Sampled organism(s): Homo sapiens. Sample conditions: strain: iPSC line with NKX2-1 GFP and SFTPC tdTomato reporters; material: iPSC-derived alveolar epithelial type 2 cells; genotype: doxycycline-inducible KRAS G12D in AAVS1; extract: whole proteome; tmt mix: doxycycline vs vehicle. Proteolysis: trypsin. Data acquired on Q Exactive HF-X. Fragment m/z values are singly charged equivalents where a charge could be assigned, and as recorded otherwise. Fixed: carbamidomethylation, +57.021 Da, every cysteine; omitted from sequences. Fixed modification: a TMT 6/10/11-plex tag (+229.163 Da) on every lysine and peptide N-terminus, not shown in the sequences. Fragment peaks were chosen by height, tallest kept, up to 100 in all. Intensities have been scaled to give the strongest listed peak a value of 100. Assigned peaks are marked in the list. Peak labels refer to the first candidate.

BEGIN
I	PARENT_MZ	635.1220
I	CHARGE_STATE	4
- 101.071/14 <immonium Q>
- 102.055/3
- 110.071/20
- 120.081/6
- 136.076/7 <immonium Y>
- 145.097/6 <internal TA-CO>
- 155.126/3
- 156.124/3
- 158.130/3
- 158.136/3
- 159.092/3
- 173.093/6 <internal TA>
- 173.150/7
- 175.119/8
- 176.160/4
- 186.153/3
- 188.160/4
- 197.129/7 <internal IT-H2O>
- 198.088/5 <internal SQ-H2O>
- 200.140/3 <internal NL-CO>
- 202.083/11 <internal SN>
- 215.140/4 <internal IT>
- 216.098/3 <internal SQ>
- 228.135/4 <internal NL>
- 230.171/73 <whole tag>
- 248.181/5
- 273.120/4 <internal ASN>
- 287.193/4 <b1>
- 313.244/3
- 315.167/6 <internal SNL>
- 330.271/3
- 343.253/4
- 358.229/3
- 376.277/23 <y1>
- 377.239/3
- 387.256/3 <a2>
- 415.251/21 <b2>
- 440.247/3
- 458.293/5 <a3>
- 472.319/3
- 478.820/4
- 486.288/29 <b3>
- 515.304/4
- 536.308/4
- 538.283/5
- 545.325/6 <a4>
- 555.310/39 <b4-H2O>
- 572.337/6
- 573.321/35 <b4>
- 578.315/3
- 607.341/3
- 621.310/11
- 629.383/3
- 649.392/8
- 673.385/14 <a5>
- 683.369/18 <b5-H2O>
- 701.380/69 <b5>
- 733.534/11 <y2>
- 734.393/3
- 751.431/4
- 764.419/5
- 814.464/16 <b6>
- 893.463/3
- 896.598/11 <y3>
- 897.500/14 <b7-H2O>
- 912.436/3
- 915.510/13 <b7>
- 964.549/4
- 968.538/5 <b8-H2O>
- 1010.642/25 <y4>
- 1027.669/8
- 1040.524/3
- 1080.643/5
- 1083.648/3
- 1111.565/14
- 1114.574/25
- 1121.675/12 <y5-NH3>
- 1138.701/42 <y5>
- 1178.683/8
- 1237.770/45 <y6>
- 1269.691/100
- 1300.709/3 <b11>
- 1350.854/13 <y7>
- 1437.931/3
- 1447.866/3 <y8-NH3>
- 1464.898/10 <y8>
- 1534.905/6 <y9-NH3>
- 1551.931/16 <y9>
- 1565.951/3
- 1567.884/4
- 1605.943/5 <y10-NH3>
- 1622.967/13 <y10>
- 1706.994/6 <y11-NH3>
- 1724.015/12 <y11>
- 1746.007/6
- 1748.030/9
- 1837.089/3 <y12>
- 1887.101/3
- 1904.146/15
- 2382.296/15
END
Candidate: GQASQITASNLVQNYKK (secure, 99%)
Formula: C103[13C]12H192N27[15N]3O33 | Calculated monoisotopic mass: 2536.4582 Da | Protein match: DNA replication complex GINS protein PSF3 (GINS3, Q9BRX5) | Position in protein: 192-208 | Organism: Homo sapiens | Measured neutral mass: 2536.459 Da | Order not fixed by the main ion series: none